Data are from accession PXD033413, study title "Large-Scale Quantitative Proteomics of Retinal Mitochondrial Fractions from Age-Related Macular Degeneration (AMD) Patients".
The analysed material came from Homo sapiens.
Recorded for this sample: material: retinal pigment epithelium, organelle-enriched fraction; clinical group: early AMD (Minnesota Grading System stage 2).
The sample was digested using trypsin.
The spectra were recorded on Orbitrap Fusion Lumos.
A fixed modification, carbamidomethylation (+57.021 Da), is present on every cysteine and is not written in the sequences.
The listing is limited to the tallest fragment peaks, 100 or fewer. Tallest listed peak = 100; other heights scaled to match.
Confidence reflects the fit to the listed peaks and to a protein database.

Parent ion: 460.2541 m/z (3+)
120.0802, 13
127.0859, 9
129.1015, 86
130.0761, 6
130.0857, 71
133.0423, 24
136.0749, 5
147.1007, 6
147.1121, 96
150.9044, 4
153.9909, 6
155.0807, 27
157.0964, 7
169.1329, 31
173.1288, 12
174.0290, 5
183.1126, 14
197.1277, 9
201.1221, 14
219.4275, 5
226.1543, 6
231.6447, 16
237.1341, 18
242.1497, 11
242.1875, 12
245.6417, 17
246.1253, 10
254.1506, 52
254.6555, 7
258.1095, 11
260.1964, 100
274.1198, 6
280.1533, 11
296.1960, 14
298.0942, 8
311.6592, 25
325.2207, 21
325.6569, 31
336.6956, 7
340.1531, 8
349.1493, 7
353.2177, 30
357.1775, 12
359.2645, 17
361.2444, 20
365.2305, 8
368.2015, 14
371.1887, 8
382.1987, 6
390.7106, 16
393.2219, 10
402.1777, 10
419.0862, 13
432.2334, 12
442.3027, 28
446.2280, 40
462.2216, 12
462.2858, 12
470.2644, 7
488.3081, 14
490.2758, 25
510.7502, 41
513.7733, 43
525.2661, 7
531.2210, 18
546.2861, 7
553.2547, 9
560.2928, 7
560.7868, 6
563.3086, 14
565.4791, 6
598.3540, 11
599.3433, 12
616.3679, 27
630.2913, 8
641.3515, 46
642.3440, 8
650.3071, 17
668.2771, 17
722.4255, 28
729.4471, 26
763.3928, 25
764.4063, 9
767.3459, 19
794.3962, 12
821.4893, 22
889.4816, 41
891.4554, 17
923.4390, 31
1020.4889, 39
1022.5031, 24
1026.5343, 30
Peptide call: PGVVHCLQEVLK 99%
Molecular formula: C61H103N17O17S
Bonds covered: 11 of 11
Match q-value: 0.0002
Protein's organism: Homo sapiens
Measured neutral mass: 1377.740 Da
Residues whose order the peaks leave open: none
Assignments: 147.11 = y1 | 260.20 = y2 | 359.26 = y3 | 488.31 = y4 | 616.37 = y5 | 729.45 = y6 | 365.23 = y6++ | 889.48 = y7 | 1026.53 = y8 | 513.77 = y8++ | 563.31 = y9++ | 641.35 = y11++ | 155.08 = b2 | 254.15 = b3 | 353.22 = b4 | 490.28 = b5 | 245.64 = b5++ | 650.31 = b6 | 325.66 = b6++ | 763.39 = b7 | 382.20 = b7++ | 891.46 = b8 | 446.23 = b8++ | 1020.49 = b9 | 510.75 = b9++ | 129.10 = y1-H2O | 130.09 = y1-NH3 | 242.19 = y2-H2O | 598.35 = y5-H2O | 599.34 = y5-NH3 | 127.09 = a2 | 226.15 = a3 | 325.22 = a4 | 157.10 = internal GV | 237.13 = internal VH | 242.15 = internal LQ | 246.13 = internal CL-CO | 258.11 = internal QE | 274.12 = internal CL | 298.09 = internal HC | 357.18 = internal QEV | 371.19 = internal LQE | 393.22 = internal GVVH | 402.18 = internal CLQ | 531.22 = internal CLQE | 133.04 = imm C(cam)